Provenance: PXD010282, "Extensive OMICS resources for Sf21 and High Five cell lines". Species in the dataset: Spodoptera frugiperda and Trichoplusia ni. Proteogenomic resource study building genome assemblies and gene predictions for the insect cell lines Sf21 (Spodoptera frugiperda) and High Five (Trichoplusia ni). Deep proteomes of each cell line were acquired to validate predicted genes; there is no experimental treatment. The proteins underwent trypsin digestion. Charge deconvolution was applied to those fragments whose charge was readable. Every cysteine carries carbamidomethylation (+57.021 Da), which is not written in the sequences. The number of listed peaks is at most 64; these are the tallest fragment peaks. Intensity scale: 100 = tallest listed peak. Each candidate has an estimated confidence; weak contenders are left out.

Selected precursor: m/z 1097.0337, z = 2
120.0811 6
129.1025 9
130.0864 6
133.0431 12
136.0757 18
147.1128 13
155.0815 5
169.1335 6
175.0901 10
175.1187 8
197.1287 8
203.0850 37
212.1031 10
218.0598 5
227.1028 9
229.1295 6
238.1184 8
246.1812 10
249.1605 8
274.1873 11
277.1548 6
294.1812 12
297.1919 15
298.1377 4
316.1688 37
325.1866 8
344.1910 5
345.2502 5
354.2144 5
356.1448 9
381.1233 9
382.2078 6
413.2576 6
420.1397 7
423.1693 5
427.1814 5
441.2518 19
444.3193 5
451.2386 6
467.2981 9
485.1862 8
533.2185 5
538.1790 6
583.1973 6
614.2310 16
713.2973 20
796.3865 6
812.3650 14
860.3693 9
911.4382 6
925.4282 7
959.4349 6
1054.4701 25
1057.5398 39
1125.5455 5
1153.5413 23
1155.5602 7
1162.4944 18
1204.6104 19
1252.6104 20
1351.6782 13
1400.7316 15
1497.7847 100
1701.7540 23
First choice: MALYGCPPVFPEEEEVVVK
Posterior probability: 99%
PTMs: only the fixed ones | Chemical formula: C100H153N21O30S2 | Mass error: -0.2 ppm | Cleavages seen: 10 of 18 | Peptide ends: one end was not made by the enzyme
Marked peaks:
immonium F	120.0811
y1-18	129.1025
y1-17	130.0864
immonium C(cam)	133.0431
immonium Y	136.0757
y1	147.1128
a2	175.0901
b2	203.0850
y2	246.1812
int. PPV	294.1812
b3	316.1688
y3	345.2502
int. PEE	356.1448
int. YGC	381.1233
int. PPVF	441.2518
y4	444.3193
int. PEEE	485.1862
int. PEEEE	614.2310
int. PEEEEV	713.2973
y9	1057.5398
y10	1204.6104
y12	1400.7316
y13	1497.7847